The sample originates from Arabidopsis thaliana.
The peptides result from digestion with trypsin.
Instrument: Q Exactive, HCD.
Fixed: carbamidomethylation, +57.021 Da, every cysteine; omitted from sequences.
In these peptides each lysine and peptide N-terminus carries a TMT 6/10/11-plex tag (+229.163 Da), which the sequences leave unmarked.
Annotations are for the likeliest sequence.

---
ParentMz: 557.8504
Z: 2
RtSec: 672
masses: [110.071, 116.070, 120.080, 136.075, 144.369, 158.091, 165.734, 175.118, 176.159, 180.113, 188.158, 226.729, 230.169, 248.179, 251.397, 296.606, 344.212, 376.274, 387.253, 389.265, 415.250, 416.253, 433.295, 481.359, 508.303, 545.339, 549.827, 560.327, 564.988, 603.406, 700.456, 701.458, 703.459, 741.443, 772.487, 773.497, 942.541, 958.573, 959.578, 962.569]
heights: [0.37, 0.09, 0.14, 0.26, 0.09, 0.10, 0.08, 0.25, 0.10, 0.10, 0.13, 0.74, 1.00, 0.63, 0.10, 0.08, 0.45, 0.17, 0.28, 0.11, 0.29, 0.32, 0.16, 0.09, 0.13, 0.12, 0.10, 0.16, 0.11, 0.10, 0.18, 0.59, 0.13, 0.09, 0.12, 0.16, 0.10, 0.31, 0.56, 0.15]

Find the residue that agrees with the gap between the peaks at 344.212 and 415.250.
A difference of 71.038 is observed; it matches alanine (A), residue mass 71.037.

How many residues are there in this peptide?
Its length is 7 residues.

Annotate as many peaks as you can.
230.169 → whole tag
344.212 → b1
376.274 → y1
387.253 → a2
415.250 → b2
433.295 → y2
603.406 → y4
700.456 → y5

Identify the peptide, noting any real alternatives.
NAPGLGK
ID confidence: 0.99

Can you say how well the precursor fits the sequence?
The error is -4.4 ppm, given a calculated m/z of 557.8529.

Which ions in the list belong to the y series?
y1, y2, y4 and y5.

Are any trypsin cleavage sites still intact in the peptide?
None present.

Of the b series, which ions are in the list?
b1 and b2.